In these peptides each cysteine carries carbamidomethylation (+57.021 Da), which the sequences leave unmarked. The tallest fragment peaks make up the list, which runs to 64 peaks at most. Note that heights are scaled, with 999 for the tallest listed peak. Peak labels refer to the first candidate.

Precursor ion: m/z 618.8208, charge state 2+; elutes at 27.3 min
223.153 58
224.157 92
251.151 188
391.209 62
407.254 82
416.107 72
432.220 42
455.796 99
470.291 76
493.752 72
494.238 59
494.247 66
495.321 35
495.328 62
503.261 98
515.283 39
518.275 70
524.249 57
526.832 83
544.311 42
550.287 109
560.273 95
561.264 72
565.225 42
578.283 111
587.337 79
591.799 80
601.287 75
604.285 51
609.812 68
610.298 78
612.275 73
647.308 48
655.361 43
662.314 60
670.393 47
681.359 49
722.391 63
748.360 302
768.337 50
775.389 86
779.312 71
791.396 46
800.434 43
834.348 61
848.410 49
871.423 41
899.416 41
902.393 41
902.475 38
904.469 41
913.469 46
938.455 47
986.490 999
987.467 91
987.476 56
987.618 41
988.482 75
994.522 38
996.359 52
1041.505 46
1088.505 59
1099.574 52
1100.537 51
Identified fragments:
986.49 y8+
251.15 b2+
550.29 y9++
775.39 y6+
493.75 y8++
561.26 y4+
609.81 prec-H2O++
662.31 y5+
223.15 a2+
1099.57 y9+
432.22 y3+
871.42 y7-H2O+
What it could be: {"HLPNLTEEQR": "99%"}
Formula: C52H85N17O18
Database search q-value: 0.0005
Neutral mass: 1235.627 Da
Specificity: one end was not made by the enzyme
Order taken from the database: P3-N4, E8-R10

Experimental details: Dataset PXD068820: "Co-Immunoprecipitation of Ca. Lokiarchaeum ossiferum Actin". Sample: Candidatus Lokiarchaeum ossiferum. The proteins were cleaved with trypsin. Instrument | timsTOF HT.